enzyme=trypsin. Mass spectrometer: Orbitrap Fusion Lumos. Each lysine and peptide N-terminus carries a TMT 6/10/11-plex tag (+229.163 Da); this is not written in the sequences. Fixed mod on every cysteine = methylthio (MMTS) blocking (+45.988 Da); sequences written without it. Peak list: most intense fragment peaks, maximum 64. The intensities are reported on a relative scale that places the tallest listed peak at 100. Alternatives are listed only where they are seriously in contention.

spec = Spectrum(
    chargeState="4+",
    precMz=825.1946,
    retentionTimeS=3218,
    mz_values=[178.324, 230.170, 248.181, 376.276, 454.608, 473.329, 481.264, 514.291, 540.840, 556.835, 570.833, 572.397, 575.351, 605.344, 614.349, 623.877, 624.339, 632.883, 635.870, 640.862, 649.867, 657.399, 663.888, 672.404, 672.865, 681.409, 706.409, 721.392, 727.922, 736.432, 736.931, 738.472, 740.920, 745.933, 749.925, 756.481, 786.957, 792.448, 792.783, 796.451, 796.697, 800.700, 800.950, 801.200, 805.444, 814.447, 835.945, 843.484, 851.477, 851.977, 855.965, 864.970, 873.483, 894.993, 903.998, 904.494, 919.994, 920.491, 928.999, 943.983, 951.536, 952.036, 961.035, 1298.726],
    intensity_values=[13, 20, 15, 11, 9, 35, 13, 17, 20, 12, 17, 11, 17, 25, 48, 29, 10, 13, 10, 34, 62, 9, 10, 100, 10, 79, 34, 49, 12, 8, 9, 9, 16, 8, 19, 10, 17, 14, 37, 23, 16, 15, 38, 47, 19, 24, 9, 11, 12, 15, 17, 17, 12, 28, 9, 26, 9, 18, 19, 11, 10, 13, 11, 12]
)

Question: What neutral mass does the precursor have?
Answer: Mass (neutral) 3296.749 Da, computed as (m/z − 1.00728) × 4.

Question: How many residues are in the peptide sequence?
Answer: Residues: 26.

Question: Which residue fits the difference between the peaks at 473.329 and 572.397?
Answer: Subtraction gives 99.068, which matches the residue mass of valine (V) (99.068).

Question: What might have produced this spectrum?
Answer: {"RLQESPSLSALSETQPPS(+79.97)PARPSVPK": "98%"}

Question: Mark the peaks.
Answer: 230.170 [tag ion]; 376.276 [y1]; 473.329 [y2]; 481.264 [y11³⁺]; 514.291 [b7²⁺]; 540.840 [y8²⁺]; 570.833 [b8²⁺]; 572.397 [y3]; 575.351 [y9-H3PO4²⁺]; 605.344 [b9-H2O²⁺]; 614.349 [b9²⁺]; 623.877 [y10-H3PO4²⁺]; 624.339 [y9²⁺]; 640.862 [b10-H2O²⁺]; 649.867 [b10²⁺]; 672.404 [y11-H3PO4²⁺]; 672.865 [y10²⁺]; 706.409 [b11²⁺]; 721.392 [y11²⁺]; 736.432 [y12-H3PO4²⁺]; 736.931 [y12-H3PO4²⁺ iso1]; 738.472 [y5-H2O]; 740.920 [b12-H2O²⁺]; 749.925 [b12²⁺]; 756.481 [y5]; 786.957 [y13-H3PO4²⁺]; 800.700 [prec-H3PO4⁴⁺]; 800.950 [prec-H3PO4⁴⁺ iso1]; 801.200 [prec-H3PO4⁴⁺ iso2]; 805.444 [b13-H2O²⁺]; 814.447 [b13²⁺]; 835.945 [y13²⁺]; 843.484 [b5]; 851.477 [y14-H3PO4²⁺]; 851.977 [y14-H3PO4²⁺ iso1]; 855.965 [b14-H2O²⁺]; 864.970 [b14²⁺]; 894.993 [y15-H3PO4²⁺]; 919.994 [b15-H2O²⁺]; 920.491 [b15-NH3²⁺]; 928.999 [b15²⁺]; 943.983 [y15²⁺]; 951.536 [y16-H3PO4²⁺]; 952.036 [y16-H3PO4²⁺ iso1]; 1298.726 [b10]

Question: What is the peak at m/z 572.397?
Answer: m/z 572.397 is y3: the last 3 residues (VPK), charge 1+.